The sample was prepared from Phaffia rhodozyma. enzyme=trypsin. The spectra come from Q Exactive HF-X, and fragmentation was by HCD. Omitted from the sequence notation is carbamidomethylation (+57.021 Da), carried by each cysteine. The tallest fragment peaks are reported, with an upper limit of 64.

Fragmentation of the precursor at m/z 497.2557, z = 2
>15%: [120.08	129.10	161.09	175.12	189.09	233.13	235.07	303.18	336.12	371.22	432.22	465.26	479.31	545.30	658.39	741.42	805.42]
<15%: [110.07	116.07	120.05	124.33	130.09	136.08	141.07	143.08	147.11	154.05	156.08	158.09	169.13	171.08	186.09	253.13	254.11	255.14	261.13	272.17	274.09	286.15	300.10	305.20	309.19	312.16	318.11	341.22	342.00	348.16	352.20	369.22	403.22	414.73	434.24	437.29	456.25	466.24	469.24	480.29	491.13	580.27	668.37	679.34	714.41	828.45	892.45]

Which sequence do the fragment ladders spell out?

Precursor: m/z 497.2557; charge: 2+; neutral mass: 992.497 Da.

y series (read from the C-terminus; start 19.018, water plus a proton):
y1 175.12: +156.10 = R
y2 303.18: +128.06 = Q
y3 432.22: +129.04 = E
y4 545.30: +113.08 = L/I
y5 658.39: +113.09 = L/I
y6 805.42: +147.03 = M(+15.99)
y7 892.45: +87.03 = S
Intact peptide (MH+) less the final y ion: 101.05 = T

b series, reading in from the N-terminus, initial value a proton (1.007):
b2 189.09: +188.08 = maybe S + T; order not shown
b3 336.12: +147.03 = M(+15.99)

Answer: the peptide is TSM[+15.9949]LLEQR, with calculated mass 992.496 Da. The steps do not tell L from I, so the letters chosen there are not shown by the ladders.

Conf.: 99%
Fragment matches: 175.12 = y1, 303.18 = y2, 432.22 = y3, 545.30 = y4, 658.39 = y5, 805.42 = y6, 403.22 = y6^2, 892.45 = y7, 189.09 = b2, 336.12 = b3, 158.09 = y1-NH3, 286.15 = y2-NH3, 741.42 = y6-CH4SO, 371.22 = y6-CH4SO^2, 828.45 = y7-CH4SO, 171.08 = b2-H2O, 318.11 = b3-H2O, 161.09 = a2, 465.26 = p-CH4SO^2, 233.13 = int M[+15.9949]L-CO, 235.07 = int SM[+15.9949], 261.13 = int M[+15.9949]L, 348.16 = int SM[+15.9949]L